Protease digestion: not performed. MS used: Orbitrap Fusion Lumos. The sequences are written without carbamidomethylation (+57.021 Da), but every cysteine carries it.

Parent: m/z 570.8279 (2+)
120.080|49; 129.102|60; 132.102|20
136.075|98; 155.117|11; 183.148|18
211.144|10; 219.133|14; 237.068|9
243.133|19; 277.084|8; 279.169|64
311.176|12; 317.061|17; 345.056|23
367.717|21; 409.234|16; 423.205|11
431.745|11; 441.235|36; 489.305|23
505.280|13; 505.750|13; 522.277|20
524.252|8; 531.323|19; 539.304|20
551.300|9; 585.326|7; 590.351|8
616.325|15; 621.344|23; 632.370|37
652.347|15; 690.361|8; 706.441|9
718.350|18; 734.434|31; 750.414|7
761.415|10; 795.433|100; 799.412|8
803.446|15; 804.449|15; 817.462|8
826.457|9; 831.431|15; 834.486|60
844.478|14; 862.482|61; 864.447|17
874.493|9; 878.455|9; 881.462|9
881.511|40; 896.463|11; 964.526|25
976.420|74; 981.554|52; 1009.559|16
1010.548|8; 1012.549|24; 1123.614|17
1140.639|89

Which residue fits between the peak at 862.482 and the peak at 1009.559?
A difference of 147.077 is observed; it matches phenylalanine (F), residue mass 147.068.

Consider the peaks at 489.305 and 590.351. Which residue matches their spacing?
Difference 101.046, in line with threonine (T) (residue mass 101.048).

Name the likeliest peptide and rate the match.
KMYKTPIFL [0.99]

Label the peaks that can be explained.
132.102 y_1, 279.169 y_2, 489.305 y_4, 590.351 y_5, 881.511 y_7, 1012.549 y_8, 423.205 b_3, 551.300 b_4, 652.347 b_5, 862.482 b_7, 431.745 b_7(2+), 1009.559 b_8, 505.280 b_8(2+), 844.478 b_7-H2O, 834.486 a_7, 981.554 a_8, 1140.639 p, 524.252 int(MYKT), 120.080 immonium F, 136.075 immonium Y
Likely also present: RLHDVLM(+15.99)EL [z=2] - 522.277 b_4, 621.344 b_5, 734.434 b_6, 881.462 b_7